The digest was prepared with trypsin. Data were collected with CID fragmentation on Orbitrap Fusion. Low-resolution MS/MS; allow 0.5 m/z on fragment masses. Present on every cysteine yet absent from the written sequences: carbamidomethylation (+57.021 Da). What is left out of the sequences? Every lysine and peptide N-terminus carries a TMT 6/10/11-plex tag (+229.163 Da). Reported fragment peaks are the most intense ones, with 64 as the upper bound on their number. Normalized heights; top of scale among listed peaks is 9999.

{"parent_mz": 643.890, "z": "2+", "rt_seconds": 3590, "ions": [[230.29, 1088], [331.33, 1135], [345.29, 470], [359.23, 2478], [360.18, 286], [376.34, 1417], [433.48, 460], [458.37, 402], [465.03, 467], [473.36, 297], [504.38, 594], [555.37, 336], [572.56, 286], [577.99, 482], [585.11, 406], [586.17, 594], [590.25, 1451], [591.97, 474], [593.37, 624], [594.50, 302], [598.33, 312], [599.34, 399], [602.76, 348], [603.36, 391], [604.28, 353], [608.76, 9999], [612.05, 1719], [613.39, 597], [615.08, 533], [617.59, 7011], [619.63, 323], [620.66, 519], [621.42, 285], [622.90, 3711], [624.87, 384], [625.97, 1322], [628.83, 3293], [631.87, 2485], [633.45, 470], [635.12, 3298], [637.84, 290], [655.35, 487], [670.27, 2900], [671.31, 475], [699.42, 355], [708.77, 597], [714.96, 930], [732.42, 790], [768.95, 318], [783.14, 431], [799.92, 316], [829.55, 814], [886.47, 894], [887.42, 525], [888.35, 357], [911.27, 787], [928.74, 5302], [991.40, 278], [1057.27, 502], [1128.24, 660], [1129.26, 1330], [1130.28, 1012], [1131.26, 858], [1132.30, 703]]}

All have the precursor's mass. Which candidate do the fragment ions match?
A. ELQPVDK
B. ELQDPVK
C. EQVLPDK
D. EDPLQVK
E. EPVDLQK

Choice E (EPVDLQK).

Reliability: 95%
Interpreted peaks: 376.34 is y1; 504.38 is y2; 617.59 is y3; 732.42 is y4; 928.74 is y6; 359.23 is b1; 555.37 is b3; 670.27 is b4; 599.34 is y3-H2O; 331.33 is a1; 635.12 is precursor-H2O 2+; 360.18 is b1 13C; 671.31 is b4 13C